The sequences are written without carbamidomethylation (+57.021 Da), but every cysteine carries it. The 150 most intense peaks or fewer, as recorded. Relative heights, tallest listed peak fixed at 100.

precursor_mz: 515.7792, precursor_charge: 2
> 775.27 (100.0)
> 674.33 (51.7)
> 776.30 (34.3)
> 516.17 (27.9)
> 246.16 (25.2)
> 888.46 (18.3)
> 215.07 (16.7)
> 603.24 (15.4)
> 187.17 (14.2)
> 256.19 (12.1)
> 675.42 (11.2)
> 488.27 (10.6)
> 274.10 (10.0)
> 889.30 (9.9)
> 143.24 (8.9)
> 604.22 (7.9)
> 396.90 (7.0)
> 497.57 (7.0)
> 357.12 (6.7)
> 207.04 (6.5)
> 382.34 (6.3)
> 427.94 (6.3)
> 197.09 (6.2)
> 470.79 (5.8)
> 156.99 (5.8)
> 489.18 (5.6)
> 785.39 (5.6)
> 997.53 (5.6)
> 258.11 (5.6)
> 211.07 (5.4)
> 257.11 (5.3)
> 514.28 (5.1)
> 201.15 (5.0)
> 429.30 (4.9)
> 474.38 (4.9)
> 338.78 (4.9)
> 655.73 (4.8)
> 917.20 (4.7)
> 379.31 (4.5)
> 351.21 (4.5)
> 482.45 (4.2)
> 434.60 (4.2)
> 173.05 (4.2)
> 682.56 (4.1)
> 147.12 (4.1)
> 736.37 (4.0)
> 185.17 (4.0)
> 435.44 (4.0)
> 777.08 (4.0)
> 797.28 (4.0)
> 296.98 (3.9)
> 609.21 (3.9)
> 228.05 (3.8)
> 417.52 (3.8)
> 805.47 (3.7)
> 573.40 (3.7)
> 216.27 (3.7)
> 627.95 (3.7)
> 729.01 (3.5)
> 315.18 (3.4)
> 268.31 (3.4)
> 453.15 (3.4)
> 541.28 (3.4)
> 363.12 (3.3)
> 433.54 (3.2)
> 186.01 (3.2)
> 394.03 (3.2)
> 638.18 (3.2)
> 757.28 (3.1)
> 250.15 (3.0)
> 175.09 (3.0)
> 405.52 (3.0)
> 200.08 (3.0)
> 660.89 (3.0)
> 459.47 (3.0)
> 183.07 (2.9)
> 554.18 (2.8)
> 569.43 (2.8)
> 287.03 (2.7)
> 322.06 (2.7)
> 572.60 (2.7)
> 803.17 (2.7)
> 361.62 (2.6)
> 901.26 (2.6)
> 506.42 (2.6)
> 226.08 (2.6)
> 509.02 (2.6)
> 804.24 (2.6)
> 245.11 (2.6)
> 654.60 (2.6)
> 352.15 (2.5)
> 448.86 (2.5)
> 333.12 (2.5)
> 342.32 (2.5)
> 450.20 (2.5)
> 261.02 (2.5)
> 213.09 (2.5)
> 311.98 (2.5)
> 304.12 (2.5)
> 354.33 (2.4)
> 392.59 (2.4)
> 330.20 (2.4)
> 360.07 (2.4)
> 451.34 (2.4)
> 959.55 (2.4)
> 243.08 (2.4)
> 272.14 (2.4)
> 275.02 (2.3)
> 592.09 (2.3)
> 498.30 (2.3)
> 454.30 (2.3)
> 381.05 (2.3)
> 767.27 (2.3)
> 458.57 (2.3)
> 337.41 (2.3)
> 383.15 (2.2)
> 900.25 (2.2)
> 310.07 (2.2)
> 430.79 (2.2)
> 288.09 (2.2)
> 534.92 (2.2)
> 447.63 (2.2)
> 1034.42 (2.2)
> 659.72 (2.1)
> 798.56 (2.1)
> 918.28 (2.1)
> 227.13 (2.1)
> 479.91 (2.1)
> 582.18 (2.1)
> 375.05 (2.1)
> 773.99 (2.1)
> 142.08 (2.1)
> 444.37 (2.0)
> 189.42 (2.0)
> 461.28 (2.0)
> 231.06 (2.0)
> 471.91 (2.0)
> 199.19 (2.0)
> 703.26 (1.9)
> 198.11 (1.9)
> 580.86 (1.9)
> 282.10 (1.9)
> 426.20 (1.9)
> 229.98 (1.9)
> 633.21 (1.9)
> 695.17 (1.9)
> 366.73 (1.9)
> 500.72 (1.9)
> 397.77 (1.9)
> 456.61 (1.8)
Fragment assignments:
- b2, 143.24
- y1, 175.09
- y2, 246.16
- b3, 256.19
- b4, 357.12
- y4, 488.27
- y5, 603.24
- y5 isotope, 604.22
- y6, 674.33
- y6 isotope, 675.42
- y7, 775.27
- y7 isotope, 776.30
- b8, 785.39
- y8, 888.46
- y8 isotope, 889.30
- y9, 959.55
Match: AAITADEIAR, almost certain, 99%
Mods: none
Precursor mass error: -1.6 ppm
Share of listed intensity explained: 40%
Bond coverage: 8 of 9
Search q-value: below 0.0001
Organism: Filifactor alocis
Neutral mass: 1029.544 Da
Order not fixed by the main ion series: E7-I8

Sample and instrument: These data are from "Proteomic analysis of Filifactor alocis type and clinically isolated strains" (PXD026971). The material is from Filifactor alocis. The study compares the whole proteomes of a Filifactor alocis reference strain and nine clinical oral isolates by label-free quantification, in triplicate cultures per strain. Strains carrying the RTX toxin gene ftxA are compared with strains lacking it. Conditions of this sample: material: cells; medium: fastidious anaerobe agar; time: 3 days; extract: tryptic digest (PreOmics iST). enzyme=trypsin. MS/MS on Orbitrap Fusion, fragmentation by HCD. Expect fragment mass errors of up to 0.5 m/z.